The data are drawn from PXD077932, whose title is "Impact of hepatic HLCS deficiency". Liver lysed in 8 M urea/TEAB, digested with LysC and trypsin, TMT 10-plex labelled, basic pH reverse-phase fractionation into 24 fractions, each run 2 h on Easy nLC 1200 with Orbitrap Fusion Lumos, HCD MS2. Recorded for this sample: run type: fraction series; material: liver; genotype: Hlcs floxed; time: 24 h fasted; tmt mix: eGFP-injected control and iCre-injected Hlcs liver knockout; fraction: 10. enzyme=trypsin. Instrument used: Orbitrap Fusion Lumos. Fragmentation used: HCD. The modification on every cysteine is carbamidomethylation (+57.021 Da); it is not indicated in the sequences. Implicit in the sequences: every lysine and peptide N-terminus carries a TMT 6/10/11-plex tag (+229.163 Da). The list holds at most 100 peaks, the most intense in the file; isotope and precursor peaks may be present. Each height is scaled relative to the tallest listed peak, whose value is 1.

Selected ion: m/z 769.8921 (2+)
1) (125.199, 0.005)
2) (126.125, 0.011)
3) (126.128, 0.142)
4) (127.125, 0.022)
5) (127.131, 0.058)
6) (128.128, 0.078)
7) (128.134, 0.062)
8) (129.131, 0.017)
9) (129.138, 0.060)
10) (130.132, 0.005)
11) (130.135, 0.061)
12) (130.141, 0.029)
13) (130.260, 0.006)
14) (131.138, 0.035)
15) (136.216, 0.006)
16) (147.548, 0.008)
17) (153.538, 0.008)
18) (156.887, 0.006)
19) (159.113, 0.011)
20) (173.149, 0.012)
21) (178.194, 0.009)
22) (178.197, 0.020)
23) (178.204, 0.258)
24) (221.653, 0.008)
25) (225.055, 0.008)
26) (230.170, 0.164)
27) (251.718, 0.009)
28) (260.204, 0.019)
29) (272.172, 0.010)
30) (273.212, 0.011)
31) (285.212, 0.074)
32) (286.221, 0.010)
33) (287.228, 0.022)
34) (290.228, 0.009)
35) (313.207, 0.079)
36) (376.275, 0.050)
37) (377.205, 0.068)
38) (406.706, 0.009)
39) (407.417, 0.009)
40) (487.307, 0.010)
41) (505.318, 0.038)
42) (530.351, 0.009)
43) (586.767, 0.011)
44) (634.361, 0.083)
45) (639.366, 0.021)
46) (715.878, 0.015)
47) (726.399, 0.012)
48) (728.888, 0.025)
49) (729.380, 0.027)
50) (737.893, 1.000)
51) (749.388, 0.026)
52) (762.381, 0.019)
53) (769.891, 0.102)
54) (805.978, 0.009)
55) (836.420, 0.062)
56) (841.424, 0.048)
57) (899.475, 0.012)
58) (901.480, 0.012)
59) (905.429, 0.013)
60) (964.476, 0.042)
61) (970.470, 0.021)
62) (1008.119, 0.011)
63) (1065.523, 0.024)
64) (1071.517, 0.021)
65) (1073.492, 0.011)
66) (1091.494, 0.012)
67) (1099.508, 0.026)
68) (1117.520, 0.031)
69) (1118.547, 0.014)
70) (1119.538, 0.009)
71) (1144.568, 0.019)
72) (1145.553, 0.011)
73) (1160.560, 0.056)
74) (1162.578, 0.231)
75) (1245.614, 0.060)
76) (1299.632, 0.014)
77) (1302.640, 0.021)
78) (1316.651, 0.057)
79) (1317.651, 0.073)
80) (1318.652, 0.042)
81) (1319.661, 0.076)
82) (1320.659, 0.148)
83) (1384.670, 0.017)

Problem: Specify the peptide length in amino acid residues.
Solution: 9 residues in total.

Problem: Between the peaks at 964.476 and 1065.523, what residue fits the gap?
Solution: The peaks are 101.047 apart, matching threonine (T) with residue mass 101.048.

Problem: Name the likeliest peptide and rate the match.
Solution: M(+15.99)PTQSDEEK
Reliability: 99%
Next best: none

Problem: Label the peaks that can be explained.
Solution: 376.275 [y1] | 505.318 [y2] | 634.361 [y3] | 749.388 [y4] | 836.420 [y5] | 964.476 [y6] | 1065.523 [y7] | 1162.578 [y8] | 377.205 [b1] | 905.429 [b6] | 487.307 [y2-H2O] | 1144.568 [y8-H2O] | 1145.553 [y8-NH3] | 639.366 [b4-CH4SO] | 726.399 [b5-CH4SO] | 841.424 [b6-CH4SO] | 970.470 [b7-CH4SO] | 1099.508 [b8-CH4SO] | 737.893 [prec-CH4SO²⁺] | 769.891 [prec²⁺] | 230.170 [intact tag] | 126.125 [reporter ion] | 126.128 [reporter ion] | 127.125 [reporter ion] | 127.131 [reporter ion] | 128.128 [reporter ion] | 128.134 [reporter ion] | 129.131 [reporter ion] | 129.138 [reporter ion] | 130.132 [reporter ion] | 130.135 [reporter ion] | 130.141 [reporter ion] | 131.138 [reporter ion]

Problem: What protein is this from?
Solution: Metastasis-associated protein MTA3 (Mta3, Q924K8), residues 416 to 424.

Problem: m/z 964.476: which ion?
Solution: Peak at m/z 964.476, assigned y6: the last 6 residues (QSDEEK), charge 1+.